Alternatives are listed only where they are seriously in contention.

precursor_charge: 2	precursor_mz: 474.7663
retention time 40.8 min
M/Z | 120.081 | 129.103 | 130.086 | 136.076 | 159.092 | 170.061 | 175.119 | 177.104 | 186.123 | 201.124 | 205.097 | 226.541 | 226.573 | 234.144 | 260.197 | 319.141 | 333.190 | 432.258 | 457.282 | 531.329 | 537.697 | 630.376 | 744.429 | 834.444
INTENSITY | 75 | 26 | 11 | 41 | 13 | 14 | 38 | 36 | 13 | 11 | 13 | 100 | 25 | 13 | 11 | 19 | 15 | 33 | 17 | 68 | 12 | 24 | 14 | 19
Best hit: GFNVVVSAR 99%
Chemical formula: C42H69N13O12; Error: -0.9 ppm; Matched intensity: 47%; Bond coverage: 6 of 8; Neutral mass: 947.518 Da; Order not shown by the fragments: G1-F2, S7-A8
What each peak is:
imm. F: 120.081
y(1): 175.119
a(2): 177.104
b(2): 205.097
b(3): 319.141
y(3): 333.190
y(4): 432.258
y(5): 531.329
y(7): 744.429

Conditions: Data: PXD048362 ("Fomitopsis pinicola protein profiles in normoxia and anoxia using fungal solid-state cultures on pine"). In terms of species, the sample is from Fomitopsis pinicola. Protease used: trypsin. The measurements were made on Orbitrap Exploris 480.